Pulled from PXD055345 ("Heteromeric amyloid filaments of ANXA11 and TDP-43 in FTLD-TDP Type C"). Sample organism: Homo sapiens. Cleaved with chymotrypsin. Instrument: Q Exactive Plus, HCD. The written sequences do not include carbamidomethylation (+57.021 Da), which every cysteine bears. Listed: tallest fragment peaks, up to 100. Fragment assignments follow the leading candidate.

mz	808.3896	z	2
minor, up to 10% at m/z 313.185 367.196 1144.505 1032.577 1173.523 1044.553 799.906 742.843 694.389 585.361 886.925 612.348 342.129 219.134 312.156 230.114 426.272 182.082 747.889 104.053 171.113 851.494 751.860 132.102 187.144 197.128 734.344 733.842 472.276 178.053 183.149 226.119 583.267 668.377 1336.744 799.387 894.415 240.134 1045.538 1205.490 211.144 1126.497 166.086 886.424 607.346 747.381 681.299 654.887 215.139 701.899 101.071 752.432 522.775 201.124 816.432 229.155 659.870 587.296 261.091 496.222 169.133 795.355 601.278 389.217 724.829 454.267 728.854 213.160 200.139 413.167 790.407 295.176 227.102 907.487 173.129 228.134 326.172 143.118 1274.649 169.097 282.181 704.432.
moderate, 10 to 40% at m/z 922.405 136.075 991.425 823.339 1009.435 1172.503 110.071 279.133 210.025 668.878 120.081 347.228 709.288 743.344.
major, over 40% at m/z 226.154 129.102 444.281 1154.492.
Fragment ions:
101.07,Q immonium
104.05,M immonium
110.07,H immonium
132.10,y1
136.08,Y immonium
201.12,y2-H2O
219.13,y2
295.18,int(PKS-H2O)
312.16,b3
313.19,int(PKS)
347.23,y3
389.22,int(YPK)
426.27,y4-H2O
444.28,y4
496.22,b9-H2O++
522.78,y9++
587.30,y10++
607.35,y5
681.30,a6
694.39,y6
709.29,b6
733.84,b13-H2O++
734.34,b13-NH3++
742.84,b13++
743.34,b13++ iso1
799.39,parent-H2O++
823.34,b7
894.42,a8
907.49,y8
922.41,b8
991.43,b9-H2O
1009.44,b9
1044.55,y9
1144.51,a10
1154.49,b10-H2O
1172.50,b10
Candidate: [Gln->pyro-Glu]-QSIMEHNVSYPKSL - 0.99
Formula: C71H110N18O23S
Error: -4.0 ppm
Bonds covered: 11 of 13
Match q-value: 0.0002
Source protein: Protein kinase C alpha type (PRKCA, P17252)
Protein positions: 548-561
Protein's organism: Homo sapiens
Observed mass: 1614.765 Da